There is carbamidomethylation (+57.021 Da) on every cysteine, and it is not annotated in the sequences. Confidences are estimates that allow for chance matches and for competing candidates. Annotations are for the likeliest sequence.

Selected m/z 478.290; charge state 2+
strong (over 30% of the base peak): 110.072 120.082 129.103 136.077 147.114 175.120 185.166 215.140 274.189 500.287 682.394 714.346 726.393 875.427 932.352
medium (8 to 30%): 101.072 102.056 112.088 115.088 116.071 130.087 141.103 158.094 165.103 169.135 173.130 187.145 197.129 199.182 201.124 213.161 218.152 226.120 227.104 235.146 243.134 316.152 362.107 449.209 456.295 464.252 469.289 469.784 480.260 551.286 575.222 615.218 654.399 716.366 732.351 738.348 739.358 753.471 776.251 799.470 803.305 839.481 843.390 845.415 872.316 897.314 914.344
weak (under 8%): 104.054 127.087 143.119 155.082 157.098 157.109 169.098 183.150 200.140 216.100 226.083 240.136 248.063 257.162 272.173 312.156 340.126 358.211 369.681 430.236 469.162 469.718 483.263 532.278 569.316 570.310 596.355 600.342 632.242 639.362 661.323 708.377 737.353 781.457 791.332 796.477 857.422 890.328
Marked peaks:
y1 +R	175.12
y2 +V	274.19
y4 +PE	500.29
b2 +VL	213.16
b4 +SR	456.30
b6 +PE	682.39
b7 +V	781.46
y1-H2O	157.11
y1-NH3	158.09
y2-NH3	257.16
y4-NH3	483.26
y5-NH3	639.36
y6-NH3	726.39
y7-NH3	839.48
a2	185.17
a6	654.40
a7	753.47
parent-H2O++	469.29
imm(E)	102.06
imm(R-NH3)	112.09
Best match: VLSRPEVR
Conf.: high
Mods: none
Chemical formula: C41H74N14O12
Monoisotopic mass: 954.5611 Da
Intensity explained: 30%
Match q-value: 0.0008
Neutral mass: 954.565 Da
Looks chimeric with: LEYSTTSR (2+), giving b2 243.13, y4 464.25, y5 551.29, y6 714.35, y7 843.39

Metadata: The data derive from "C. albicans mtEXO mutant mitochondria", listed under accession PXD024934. Source species: Candida albicans. Sample details: material: isolated mitochondria; extract: FASP trypsin digest. enzyme=trypsin. The instrument was LTQ Orbitrap Elite, and the fragmentation method was HCD.